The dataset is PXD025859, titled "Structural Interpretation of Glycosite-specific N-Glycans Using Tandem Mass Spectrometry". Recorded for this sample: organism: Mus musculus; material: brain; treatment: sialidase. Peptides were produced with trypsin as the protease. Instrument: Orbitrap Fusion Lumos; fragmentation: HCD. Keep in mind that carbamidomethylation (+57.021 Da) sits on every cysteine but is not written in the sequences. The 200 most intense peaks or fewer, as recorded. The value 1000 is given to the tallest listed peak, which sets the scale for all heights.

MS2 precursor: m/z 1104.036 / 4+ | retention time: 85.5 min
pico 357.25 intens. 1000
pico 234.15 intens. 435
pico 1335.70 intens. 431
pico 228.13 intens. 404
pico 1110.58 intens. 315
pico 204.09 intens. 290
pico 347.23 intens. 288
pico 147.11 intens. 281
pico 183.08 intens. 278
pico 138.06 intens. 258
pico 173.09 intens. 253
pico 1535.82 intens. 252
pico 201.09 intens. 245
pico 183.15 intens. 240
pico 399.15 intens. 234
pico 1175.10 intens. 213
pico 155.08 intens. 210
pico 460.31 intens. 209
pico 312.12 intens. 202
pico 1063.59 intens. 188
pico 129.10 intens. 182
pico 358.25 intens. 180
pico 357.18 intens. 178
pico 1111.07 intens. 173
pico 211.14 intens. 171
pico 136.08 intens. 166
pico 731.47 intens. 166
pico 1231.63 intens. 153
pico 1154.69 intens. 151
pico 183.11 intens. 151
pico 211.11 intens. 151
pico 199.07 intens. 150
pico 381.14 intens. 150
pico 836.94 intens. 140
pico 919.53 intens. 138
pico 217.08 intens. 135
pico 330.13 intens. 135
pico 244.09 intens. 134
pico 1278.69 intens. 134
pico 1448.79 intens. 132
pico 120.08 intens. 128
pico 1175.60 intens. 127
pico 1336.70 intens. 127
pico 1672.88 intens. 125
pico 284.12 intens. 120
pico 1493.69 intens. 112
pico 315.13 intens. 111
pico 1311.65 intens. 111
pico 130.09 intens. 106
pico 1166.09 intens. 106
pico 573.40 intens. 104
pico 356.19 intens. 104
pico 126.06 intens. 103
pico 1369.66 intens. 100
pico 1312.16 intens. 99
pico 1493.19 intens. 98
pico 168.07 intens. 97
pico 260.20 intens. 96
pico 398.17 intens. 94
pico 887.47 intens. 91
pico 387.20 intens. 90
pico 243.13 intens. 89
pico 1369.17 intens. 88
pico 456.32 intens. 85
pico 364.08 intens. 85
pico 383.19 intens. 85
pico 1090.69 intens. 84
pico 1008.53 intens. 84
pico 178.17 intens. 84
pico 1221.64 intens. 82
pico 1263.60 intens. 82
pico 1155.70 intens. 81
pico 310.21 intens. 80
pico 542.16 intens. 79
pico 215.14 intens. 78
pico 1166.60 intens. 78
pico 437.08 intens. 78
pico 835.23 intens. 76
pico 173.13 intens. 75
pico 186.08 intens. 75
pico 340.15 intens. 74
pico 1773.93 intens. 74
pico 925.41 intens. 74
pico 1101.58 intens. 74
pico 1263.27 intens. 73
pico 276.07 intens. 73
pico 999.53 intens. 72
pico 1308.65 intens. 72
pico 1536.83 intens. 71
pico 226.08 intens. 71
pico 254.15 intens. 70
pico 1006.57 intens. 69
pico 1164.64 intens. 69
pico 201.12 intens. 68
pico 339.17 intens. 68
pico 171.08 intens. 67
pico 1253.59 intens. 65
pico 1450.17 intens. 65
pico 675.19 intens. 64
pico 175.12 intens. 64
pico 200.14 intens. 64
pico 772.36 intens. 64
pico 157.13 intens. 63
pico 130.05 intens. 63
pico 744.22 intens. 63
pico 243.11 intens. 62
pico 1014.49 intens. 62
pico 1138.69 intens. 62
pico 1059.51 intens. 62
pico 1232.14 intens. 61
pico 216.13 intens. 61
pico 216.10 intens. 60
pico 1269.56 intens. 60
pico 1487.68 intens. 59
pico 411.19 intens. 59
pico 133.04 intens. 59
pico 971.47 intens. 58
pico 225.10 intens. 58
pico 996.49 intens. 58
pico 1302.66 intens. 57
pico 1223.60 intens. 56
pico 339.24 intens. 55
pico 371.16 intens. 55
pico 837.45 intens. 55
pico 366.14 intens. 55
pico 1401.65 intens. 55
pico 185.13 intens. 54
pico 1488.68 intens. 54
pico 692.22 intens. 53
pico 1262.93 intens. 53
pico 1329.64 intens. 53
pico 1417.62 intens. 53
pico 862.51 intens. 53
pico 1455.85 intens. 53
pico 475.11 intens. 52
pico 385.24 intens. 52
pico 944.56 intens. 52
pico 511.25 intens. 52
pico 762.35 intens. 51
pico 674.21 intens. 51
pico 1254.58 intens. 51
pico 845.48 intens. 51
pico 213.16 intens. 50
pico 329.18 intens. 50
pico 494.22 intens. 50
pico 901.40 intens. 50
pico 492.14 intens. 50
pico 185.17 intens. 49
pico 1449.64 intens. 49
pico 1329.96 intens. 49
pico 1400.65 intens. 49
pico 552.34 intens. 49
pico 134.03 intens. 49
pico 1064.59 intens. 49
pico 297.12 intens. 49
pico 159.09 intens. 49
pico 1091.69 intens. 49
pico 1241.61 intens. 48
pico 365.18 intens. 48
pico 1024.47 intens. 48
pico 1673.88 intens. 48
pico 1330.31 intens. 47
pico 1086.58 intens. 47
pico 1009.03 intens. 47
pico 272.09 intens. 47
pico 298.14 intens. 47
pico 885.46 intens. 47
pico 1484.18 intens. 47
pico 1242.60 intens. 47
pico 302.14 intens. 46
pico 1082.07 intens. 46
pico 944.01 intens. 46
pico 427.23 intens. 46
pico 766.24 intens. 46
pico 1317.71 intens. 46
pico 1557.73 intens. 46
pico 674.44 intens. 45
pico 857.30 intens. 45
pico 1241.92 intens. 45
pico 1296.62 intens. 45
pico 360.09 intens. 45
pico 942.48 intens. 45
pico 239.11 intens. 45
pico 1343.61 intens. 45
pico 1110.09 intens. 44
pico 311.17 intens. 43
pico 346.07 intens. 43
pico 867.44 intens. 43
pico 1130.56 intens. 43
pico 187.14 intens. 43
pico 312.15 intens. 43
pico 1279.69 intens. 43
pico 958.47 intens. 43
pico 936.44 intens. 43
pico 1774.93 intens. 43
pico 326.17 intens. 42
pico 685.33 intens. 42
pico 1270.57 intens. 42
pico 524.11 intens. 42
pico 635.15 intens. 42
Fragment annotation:
mz,ion
147.11,y1
260.20,y2
357.25,y3
456.32,y4
845.48,y7
944.56,y8
1154.69,y10
228.13,b2
357.18,b3
129.10,y1-H2O
130.09,y1-NH3
339.24,y3-H2O
1090.69,y10-CH4SO
211.11,b2-NH3
339.17,b3-H2O
340.15,b3-NH3
411.19,b4-NH3
511.25,b5-H2O
1223.60,b12-NH3
1335.70,b13-H2O
200.14,a2
329.18,a3
284.12,internal-Q(deam)AT-H2O
302.14,internal-Q(deam)AT
310.21,internal-PIV
315.13,internal-NQ(deam)A
552.34,internal-PIVLE
120.08,Imm-F
133.04,Imm-C(cam)
136.08,Imm-Y
358.25,y3 M+1
1091.69,y10-CH4SO M+1
1155.70,y10 M+1
1336.70,b13-H2O M+1
Candidates: {"LNQ(deam)ATVTSNRPGLFYGQ(deam)CSEICGSNHSFMPIVLEM(ox)VPLK": "15%", "LNQ(deam)ATVTSNRPGLFYGQCSEICGSN(deam)HSFMPIVLEM(ox)VPLK": "15%", "LNQ(deam)ATVTSN(deam)RPGLFYGQCSEICGSNHSFMPIVLEM(ox)VPLK": "10%", "LNQ(deam)ATVTSN(deam)RPGLFYGQCSEICGSNHSFM(ox)PIVLEMVPLK": "5%"}
Neutral mass: 4412.115 Da